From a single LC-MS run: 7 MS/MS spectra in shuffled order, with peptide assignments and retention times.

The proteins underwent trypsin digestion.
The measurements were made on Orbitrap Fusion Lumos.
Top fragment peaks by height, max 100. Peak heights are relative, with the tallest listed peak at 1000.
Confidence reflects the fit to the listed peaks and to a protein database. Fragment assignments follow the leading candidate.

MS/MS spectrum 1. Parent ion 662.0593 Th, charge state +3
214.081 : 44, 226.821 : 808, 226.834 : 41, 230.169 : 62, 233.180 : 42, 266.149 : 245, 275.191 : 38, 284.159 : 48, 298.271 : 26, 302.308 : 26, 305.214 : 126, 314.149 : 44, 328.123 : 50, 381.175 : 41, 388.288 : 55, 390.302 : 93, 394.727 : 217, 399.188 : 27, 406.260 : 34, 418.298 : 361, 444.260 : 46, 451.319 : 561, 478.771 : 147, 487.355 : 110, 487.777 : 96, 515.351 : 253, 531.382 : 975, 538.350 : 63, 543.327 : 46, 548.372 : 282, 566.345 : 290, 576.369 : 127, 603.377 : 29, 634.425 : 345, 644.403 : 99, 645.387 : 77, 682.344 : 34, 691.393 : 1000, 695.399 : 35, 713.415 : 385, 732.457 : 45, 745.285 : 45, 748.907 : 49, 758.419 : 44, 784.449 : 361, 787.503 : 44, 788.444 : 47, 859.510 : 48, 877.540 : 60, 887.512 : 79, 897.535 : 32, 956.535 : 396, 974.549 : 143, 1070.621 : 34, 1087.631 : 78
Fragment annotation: 266.149 = PVS-H2O internal, 284.159 = PVS internal, 305.214 = intact tag, 399.188 = DPVS internal, 406.260 = b_1+, 451.319 = y_1+, 548.372 = a_3+, 566.345 = y_2+, 576.369 = b_3+, 691.393 = b_4+, 695.399 = y_3-H2O+, 713.415 = y_3+, 784.449 = y_4+, 788.444 = b_5+, 887.512 = b_6+, 897.535 = y_5+, 956.535 = b_7-H2O+, 974.549 = b_7+, 1087.631 = b_8+
Match: [+304.2071]-TGIDPVSLIAFDK[+304.2071]
Est. probability: 99%
RT (min): 88.0

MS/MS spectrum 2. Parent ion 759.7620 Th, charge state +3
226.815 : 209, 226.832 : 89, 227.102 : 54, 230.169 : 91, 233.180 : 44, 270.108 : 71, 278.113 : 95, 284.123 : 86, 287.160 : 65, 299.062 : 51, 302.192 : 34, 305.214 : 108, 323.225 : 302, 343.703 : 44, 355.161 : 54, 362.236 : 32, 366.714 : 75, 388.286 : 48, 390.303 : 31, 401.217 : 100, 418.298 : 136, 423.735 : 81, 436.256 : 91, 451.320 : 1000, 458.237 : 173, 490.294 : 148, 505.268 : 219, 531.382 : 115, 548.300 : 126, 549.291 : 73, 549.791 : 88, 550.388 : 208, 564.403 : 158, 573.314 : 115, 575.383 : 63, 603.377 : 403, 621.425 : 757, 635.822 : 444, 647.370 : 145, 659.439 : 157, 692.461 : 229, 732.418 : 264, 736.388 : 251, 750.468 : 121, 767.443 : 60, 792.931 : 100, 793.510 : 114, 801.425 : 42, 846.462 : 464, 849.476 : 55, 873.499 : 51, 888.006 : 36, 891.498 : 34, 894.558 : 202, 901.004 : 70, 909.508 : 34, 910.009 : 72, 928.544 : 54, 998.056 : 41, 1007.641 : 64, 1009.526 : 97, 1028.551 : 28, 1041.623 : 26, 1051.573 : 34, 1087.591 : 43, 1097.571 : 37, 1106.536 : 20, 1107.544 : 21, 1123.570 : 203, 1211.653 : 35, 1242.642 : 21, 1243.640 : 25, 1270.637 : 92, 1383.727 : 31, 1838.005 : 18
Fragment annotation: 278.113 = NY internal, 305.214 = intact tag, 362.236 = b_1+, 451.320 = y_1+, 490.294 = b_3+, 564.403 = y_2+, 575.383 = a_4+, 603.377 = b_4+, 621.425 = y_3+, 692.461 = y_4+, 732.418 = b_5+, 793.510 = y_5+, 846.462 = b_6+, 894.558 = y_6+, 1007.641 = y_7+, 1009.526 = b_7+, 1106.536 = b_8-NH3+, 1107.544 = b_8-NH3+ 13C, 1123.570 = b_8+, 1242.642 = a_9+, 1243.640 = a_9+ 13C, 1270.637 = b_9+, 1383.727 = b_10+
Match: [+304.2071]-GAGIENYNFITTAGLK[+304.2071]
Est. probability: 99%
RT (min): 81.8

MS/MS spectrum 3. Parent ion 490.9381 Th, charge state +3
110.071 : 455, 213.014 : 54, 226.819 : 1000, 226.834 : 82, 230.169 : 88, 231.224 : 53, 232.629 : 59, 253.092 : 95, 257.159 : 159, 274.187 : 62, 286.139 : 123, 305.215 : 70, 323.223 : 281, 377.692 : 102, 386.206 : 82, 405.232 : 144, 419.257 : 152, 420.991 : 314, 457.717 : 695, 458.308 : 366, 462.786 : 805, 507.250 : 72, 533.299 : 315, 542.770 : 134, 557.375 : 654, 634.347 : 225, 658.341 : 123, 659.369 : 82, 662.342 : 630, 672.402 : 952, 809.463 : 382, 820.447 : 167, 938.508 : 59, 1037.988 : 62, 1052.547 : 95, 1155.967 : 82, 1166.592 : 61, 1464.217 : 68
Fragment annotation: 110.071 = imm(H), 253.092 = HD internal, 257.159 = y_2-NH3+, 274.187 = y_2+, 286.139 = DVA internal, 305.215 = intact tag, 405.232 = y_7++, 419.257 = b_1+, 457.717 = b_5++, 458.308 = y_4+, 507.250 = b_6++, 533.299 = b_2+, 542.770 = b_7++, 557.375 = y_5+, 634.347 = a_3+, 662.342 = b_3+, 672.402 = y_6+, 809.463 = y_7+, 938.508 = y_8+, 1052.547 = y_9+
Match: [+304.2071]-NNQ[+0.9840]HDVAIVR
Est. probability: 98%
RT (min): 36.7

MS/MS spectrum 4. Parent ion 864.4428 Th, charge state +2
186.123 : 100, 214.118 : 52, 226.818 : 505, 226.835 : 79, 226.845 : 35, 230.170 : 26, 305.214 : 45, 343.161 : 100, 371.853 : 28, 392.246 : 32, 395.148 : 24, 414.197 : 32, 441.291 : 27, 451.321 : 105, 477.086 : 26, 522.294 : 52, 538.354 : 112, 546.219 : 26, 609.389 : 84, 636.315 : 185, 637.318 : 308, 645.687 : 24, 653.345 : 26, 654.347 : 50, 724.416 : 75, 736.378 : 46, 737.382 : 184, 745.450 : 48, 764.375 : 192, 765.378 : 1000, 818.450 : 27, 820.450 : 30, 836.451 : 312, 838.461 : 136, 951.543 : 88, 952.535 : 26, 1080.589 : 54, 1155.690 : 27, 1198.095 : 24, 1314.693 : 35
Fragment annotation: 186.123 = a_2+, 214.118 = b_2+, 305.214 = intact tag, 343.161 = b_3+, 414.197 = b_4+, 451.321 = y_1+, 538.354 = y_2+, 609.389 = y_3+, 724.416 = y_4+, 820.450 = y_5-H2O+, 838.461 = y_5+, 951.543 = y_6+, 1080.589 = y_7+, 1314.693 = y_9+
Match: NVEASFELNDASK[+304.2071]
Est. probability: 99%
RT (min): 57.9

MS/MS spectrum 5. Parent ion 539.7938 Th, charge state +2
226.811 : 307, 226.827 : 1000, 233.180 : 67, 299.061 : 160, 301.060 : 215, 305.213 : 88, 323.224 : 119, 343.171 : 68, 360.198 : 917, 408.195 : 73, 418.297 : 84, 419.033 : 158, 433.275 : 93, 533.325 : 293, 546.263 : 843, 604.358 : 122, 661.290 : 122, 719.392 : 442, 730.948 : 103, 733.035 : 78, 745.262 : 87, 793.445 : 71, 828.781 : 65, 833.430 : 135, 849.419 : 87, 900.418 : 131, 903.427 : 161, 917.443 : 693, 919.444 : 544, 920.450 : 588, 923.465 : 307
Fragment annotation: 305.213 = intact tag, 343.171 = y_3-NH3+, 360.198 = y_3+, 418.297 = b_1+, 533.325 = b_2+, 546.263 = y_5+, 604.358 = b_3+, 661.290 = y_6+, 719.392 = b_4+, 833.430 = b_5+
Match: [+304.2071]-IN[+0.9840]ADNAR
Est. probability: 95%
Not ruled out: [+304.2071]-LN[+0.9840]ADNAR - 5%
I/L variants: identical fragment masses.
RT (min): 33.7

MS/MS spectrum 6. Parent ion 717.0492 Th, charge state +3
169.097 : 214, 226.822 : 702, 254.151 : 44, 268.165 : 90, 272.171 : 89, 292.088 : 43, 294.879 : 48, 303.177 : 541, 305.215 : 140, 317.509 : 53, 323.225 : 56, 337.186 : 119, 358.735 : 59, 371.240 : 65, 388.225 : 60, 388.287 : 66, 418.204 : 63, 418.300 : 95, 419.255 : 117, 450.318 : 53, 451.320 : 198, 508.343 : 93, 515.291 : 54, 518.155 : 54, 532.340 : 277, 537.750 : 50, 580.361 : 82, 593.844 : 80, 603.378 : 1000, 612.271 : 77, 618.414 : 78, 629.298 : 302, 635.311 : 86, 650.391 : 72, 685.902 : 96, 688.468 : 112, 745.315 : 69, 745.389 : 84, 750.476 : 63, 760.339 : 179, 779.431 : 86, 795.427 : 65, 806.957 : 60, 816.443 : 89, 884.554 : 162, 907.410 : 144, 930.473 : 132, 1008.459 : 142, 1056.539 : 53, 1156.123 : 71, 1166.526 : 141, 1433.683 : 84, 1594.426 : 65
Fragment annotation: 169.097 = PA internal, 268.165 = PAV internal, 303.177 = y_2+, 305.215 = intact tag, 418.204 = y_3+, 419.255 = b_1+, 532.340 = b_2+, 603.378 = b_3+, 612.271 = y_5-NH3+, 629.298 = y_5+, 760.339 = y_6+, 884.554 = b_6+, 907.410 = y_7+, 1008.459 = y_8+, 1166.526 = y_10+, 1433.683 = y_13+
Match: [+304.2071]-NLAIPAVSATFMPNN[+0.9840]QR
Est. probability: 98%
RT (min): 81.9

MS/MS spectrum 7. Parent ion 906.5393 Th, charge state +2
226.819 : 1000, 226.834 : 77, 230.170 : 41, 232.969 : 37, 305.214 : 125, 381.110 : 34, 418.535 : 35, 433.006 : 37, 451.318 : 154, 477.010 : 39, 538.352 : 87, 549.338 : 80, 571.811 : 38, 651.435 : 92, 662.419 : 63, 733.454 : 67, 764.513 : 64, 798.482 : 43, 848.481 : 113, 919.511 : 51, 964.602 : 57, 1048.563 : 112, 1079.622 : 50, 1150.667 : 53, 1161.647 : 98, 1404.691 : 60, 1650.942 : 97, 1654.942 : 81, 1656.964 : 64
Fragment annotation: 305.214 = intact tag, 451.318 = y_1+, 538.352 = y_2+, 549.338 = b_2+, 651.435 = y_3+, 662.419 = b_3+, 733.454 = b_4+, 764.513 = y_4+, 848.481 = b_5+, 919.511 = b_6+, 964.602 = y_6+, 1048.563 = b_7+, 1079.622 = y_7+, 1150.667 = y_8+, 1161.647 = b_8+
Match: [+304.2071]-PFLADAELLSK[+304.2071]
Est. probability: 99%
RT (min): 86.8